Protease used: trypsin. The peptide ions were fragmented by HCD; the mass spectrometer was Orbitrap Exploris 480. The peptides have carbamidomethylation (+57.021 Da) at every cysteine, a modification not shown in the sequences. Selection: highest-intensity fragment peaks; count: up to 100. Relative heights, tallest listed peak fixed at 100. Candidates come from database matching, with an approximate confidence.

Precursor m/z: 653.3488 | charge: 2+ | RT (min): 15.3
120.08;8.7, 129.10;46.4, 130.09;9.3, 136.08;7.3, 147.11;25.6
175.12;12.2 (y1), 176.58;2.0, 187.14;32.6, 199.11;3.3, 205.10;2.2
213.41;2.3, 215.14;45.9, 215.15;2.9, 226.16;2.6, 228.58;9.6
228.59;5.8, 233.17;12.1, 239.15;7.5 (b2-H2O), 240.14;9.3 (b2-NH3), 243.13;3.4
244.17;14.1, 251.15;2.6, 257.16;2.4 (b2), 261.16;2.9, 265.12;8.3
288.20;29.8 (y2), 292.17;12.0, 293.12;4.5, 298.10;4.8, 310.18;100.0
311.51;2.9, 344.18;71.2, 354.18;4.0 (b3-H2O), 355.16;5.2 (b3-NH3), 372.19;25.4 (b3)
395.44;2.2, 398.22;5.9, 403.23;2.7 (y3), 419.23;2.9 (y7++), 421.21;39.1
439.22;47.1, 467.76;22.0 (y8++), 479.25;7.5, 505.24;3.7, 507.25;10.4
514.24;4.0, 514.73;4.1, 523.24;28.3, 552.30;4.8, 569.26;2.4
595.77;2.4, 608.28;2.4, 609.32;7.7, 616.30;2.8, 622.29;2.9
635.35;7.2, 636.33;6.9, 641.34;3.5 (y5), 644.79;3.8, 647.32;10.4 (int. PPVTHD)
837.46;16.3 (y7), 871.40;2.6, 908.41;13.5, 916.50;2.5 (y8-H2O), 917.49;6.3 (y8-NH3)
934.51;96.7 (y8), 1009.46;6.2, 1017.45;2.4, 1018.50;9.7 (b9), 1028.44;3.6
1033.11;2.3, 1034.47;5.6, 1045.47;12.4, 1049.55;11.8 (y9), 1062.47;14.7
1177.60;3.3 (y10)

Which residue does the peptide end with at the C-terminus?
R = arginine.

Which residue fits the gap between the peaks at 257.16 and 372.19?
Peak-to-peak difference 115.03; matches aspartate (D), residue mass 115.03.

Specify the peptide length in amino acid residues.
The peptide has 11 residues.

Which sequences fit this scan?
KQDPPVTHDLR
How sure: firm, 99%

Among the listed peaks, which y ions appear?
y1, y2, y3, y5, y7, y8, y9 and y10.

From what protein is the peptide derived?
DnaJ homolog subfamily B member 1 (DNAJB1, P25685), residues 159 to 169.

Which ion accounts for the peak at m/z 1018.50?
You are looking at b9 at m/z 1018.50, which corresponds to the first 9 residues (KQDPPVTHD), charge 1+.

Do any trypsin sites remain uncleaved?
1, namely after K1.